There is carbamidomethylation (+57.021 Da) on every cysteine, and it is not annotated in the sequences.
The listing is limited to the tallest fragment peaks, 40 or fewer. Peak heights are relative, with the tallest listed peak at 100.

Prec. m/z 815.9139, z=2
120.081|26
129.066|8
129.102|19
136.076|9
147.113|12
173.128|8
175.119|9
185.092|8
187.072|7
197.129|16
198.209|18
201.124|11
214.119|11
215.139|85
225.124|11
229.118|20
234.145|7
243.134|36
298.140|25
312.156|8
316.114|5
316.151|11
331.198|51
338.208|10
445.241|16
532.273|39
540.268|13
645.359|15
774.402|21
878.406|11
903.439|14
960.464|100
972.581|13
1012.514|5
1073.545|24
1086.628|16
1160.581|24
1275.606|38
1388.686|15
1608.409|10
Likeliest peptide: EILDSLGEEISNPSK 0.99
Mods: none
Precursor mass error: +2.1 ppm
Intensity explained: 80%
Cleavages seen: 13 of 14
Protein: ATP-binding cassette sub-family F member 1 (C4QJ35)
Position in protein: 975-989
Species: Schistosoma mansoni
Order taken from the database: E1-I2
Fragment ions: 960.464 -> y(9); 215.139 -> a(2); 331.198 -> y(3); 532.273 -> y(5); 1275.606 -> y(12); 243.134 -> b(2); 298.140 -> internal LDS-H2O; 1160.581 -> y(11); 1073.545 -> y(10); 774.402 -> y(7); 229.118 -> internal LD; 129.102 -> y(1)-H2O; 445.241 -> y(4); 645.359 -> y(6); 1388.686 -> y(13); 903.439 -> y(8); 540.268 -> b(5)-H2O; 147.113 -> y(1); 316.151 -> internal LDS; 201.124 -> internal SL; 225.124 -> b(2)-H2O; 338.208 -> b(3)-H2O; 185.092 -> internal PS; 173.128 -> internal SL-CO; 234.145 -> y(2); 187.072 -> internal GE; 316.114 -> internal GEE

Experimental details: The biological source of the sample is Schistosoma mansoni. The sample: material: esophageal fragment; time: adult, 45 days after mouse infection. Proteins were subjected to digestion with trypsin.